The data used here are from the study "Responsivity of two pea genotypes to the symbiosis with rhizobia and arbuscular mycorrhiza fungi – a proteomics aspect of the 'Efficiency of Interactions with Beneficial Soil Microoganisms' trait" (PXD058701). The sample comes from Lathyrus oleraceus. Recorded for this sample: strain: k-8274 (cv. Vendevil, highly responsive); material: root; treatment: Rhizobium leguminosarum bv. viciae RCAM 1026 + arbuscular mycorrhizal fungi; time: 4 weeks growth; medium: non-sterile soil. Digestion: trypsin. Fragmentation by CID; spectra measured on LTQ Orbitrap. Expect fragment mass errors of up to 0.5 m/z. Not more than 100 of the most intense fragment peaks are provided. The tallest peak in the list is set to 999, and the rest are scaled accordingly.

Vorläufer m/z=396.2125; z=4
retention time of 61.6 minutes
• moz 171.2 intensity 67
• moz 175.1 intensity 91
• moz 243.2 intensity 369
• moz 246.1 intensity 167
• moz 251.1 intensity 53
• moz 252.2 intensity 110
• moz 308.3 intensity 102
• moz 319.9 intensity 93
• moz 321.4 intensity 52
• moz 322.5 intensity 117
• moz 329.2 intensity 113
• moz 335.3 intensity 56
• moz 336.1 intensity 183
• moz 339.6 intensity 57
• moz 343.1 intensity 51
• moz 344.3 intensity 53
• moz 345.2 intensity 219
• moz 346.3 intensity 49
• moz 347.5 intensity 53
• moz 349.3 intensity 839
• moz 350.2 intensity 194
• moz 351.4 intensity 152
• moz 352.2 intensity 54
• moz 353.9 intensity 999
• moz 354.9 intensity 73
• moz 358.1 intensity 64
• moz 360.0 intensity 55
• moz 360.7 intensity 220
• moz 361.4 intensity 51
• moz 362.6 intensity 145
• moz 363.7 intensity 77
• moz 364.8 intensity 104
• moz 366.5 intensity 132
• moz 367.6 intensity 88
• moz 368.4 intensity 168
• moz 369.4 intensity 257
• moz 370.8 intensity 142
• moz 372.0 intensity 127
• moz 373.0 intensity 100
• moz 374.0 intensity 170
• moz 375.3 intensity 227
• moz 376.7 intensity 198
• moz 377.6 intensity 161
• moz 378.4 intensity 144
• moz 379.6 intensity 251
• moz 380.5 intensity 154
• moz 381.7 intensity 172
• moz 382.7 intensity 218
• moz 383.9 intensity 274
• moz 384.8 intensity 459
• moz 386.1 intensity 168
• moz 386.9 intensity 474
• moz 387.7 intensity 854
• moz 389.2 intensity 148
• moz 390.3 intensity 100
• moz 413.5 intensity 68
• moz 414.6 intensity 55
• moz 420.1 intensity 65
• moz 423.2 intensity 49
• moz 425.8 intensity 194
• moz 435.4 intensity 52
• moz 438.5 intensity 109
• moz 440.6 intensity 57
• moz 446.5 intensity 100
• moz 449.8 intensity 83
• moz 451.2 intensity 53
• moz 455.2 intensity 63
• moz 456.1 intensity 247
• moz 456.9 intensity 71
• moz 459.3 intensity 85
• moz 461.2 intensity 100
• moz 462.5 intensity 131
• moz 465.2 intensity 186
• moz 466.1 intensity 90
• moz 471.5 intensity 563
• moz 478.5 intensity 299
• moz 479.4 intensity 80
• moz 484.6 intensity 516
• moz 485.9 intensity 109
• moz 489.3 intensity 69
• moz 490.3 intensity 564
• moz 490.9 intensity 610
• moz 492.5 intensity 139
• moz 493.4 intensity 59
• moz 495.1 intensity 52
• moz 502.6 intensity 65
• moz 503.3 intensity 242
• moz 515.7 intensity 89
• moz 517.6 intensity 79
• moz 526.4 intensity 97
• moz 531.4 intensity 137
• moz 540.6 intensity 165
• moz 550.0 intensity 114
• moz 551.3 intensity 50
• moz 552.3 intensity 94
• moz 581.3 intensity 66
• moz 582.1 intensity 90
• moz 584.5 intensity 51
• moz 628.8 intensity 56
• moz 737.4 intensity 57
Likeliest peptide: LGHLLHSSPHQEAR (very high)
Theoretical neutral mass: 1580.8172 Da | Mass error: +2.3 ppm | Backbone bonds with an ion: 10 of 13 | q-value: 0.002 | Taxon: Pisum sativum | Order not shown by the fragments: L5-H6, P9-H10
Matched peaks:
y_1: 175.1
y_2: 246.1
y_3: 375.3
y_4: 503.3
y_6: 737.4
y_8^2: 456.1
y_10^2: 581.3
y_13^3: 490.3
b_2: 171.2
b_3: 308.3
b_8^2: 423.2
b_10^2: 540.6
y_12^3 or b_9^2: 471.5